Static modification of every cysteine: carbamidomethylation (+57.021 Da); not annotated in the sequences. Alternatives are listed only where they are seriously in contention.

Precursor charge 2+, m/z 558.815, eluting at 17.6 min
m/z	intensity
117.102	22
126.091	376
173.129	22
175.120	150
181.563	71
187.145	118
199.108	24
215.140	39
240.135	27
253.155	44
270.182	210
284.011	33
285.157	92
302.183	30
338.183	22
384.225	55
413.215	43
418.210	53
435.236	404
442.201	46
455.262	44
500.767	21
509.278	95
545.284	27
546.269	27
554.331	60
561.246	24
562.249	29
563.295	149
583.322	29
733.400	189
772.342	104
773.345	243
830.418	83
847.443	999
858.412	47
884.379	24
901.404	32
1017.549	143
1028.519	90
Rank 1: VK[+42.0106]NK[+42.0106]QPYR (0.90)
Monoisotopic mass: 1115.6087 Da | Share of listed intensity explained: 76% | Protein match: Ceramide-binding protein SVF1 (SVF1, Q05515) | Taxon: Saccharomyces cerevisiae | Precursor neutral mass: 1115.615 Da
Explained peaks:
- y1, 175.120
- y2, 338.183
- y3, 435.236
- y4, 563.295
- y5, 733.400
- y6, 847.443
- y7, 1017.549
- y7++, 509.278
- b2, 270.182
- b3, 384.225
- b4, 554.331
- y3-NH3, 418.210
- y4-H2O, 545.284
- y4-NH3, 546.269
- y6-NH3, 830.418
- y7-NH3++, 500.767
- b2-NH3, 253.155
- internal K[+42.0106]N, 285.157
- internal NK[+42.0106]Q, 413.215
- internal K[+42.0106]NK[+42.0106], 455.262
- internal K[+42.0106]NK[+42.0106]Q, 583.322
- immonium K(ac)-NH3, 126.091

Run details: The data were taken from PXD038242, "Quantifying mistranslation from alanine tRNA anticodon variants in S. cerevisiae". Sampled organism(s): Saccharomyces cerevisiae. Conditions of this sample: material: cells; medium: medium lacking leucine and uracil. Peptides were generated by digestion with trypsin. Measured on Orbitrap Eclipse (HCD).